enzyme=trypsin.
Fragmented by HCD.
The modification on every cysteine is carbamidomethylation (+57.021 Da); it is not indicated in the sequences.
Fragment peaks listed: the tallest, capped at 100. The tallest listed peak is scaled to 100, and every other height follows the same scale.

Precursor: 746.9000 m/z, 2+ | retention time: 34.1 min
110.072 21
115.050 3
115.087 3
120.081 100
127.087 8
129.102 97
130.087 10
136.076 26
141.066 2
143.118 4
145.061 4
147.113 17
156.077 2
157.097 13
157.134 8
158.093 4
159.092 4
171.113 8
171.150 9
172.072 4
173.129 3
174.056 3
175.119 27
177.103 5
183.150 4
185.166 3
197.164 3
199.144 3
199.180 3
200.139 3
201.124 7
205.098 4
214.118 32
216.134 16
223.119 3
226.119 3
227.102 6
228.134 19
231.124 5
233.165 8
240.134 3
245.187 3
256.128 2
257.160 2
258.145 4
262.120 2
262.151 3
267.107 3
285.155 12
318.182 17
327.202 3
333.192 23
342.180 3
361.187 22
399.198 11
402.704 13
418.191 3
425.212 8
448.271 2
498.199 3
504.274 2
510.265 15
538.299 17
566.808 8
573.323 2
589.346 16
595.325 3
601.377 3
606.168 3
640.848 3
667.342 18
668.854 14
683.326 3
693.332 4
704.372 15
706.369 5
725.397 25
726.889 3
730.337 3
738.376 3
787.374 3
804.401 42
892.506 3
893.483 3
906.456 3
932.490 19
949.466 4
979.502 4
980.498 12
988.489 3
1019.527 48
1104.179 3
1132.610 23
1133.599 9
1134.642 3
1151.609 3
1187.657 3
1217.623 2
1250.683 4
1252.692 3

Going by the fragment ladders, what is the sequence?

The precursor at m/z 746.9000, charge 2+, has a neutral mass of 1491.785 Da.

Stepping through the y ions from the C-terminus, beginning from water plus a proton (19.018):
y1 175.119: +156.101 = R
y2 262.151: +87.032 = S
y3 425.212: +163.061 = Y
y4 538.299: +113.087 = L/I
y5 667.342: +129.043 = E
y6 804.401: +137.059 = H
y7 932.490: +128.089 = K
y8 1019.527: +87.037 = S
y9 1132.610: +113.083 = L/I
MH+ - last y ion: 360.18 = residues left unassigned

b series read N-terminus first; origin at a proton (1.007):
b(n) 157.097: +156.090 = possibly R, or G + V (order not shown)
b(n) 214.118: +57.021 = G
b(n) 361.187: +147.069 = F

So far the sequence reads <156.090>GFLSKHELYSR, with masses in place of the unread parts. L = Leu or Ile.

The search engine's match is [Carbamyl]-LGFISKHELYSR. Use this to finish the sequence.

Gap 156.090 -> [Carbamyl]-L (156.090)
Calculated mass 1491.783 Da; observed 1491.785 Da.

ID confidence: 99%
Fragment matches: y1 = 175.119 | y2 = 262.151 | y3 = 425.212 | y4 = 538.299 | y5 = 667.342 | y6 = 804.401 | y6 2+ = 402.704 | y7 = 932.490 | y8 = 1019.527 | y8 2+ = 510.265 | y9 = 1132.610 | y9 2+ = 566.808 | y11 2+ = 668.854 | b1 = 157.097 | b2 = 214.118 | b3 = 361.187 | y1-NH3 = 158.093 | y6-NH3 = 787.374 | a1 = 129.102 | a3 = 333.192 | internal IS-CO = 173.129 | internal GF-CO = 177.103 | internal IS = 201.124 | internal GF = 205.098 | internal SK = 216.134 | internal HE = 267.107 | internal GFI = 318.182 | immonium H = 110.072 | immonium F = 120.081 | immonium Y = 136.076